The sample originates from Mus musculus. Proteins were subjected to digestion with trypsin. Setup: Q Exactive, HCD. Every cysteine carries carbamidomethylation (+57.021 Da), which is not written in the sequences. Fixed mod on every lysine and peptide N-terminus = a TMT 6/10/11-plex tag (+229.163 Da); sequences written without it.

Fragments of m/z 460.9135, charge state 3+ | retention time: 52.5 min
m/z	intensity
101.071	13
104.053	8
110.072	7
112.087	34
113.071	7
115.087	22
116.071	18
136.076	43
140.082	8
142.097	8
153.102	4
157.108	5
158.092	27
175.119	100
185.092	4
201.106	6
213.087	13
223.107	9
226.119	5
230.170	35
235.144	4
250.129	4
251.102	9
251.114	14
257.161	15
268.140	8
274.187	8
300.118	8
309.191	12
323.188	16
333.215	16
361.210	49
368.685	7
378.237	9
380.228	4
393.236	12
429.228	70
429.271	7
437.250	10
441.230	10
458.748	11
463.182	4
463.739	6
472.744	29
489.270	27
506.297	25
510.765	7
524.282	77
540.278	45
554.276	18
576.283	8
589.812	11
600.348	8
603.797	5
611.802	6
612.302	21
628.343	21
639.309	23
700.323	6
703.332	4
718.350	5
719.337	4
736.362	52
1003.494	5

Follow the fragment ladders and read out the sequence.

For precursor m/z 460.9135 and charge 3+: neutral mass 1379.719 Da.

y series, C-terminal residue first, counted from water plus a proton (19.018):
y1 175.119: +156.101 = R
y2 274.187: +99.068 = V
y3 437.250: +163.063 = Y
y4 524.282: +87.032 = S
y5 639.309: +115.027 = D
y6 736.362: +97.053 = P
Difference between MH+ and the last y ion: 644.36 = unidentified residues

b ladder as read from the N-terminus, with a proton (1.007) as the base:
b1 361.210: +360.203 = M with the terminal +229.16
b2 489.270: +128.060 = Q

Given the precursor mass, the b ion at 489.270 and the y ion at 736.362 break bonds that are 156.10 apart: R

The peptide matched here is MQRPDSYVR; its mass is calculated as 1379.718 Da.

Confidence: confident, 99%
Fragment matches:
y1: 175.119
y4: 524.282
b5²⁺: 429.228
y6: 736.362
b1: 361.210
imm. Y: 136.076
cleaved tag: 230.170
imm. R-NH3: 112.087
b6²⁺: 472.744
b2: 489.270
y1-NH3: 158.092
y5: 639.309
b3-NH3: 628.343
b7²⁺: 554.276
a1: 333.215
b3²⁺: 323.188
y2-NH3: 257.161
imm. Q: 101.071
internal PD: 213.087
y3: 437.250
internal SY-CO: 223.107
internal SY: 251.102
y2: 274.187
internal PDS: 300.118
imm. M: 104.053
y6²⁺: 368.685
y8²⁺: 510.765
b6-H2O²⁺: 463.739
y6-H2O: 718.350
y1-H2O: 157.108
y8-NH3: 1003.494
internal PD-CO: 185.092
internal PDSY: 463.182
y6-NH3: 719.337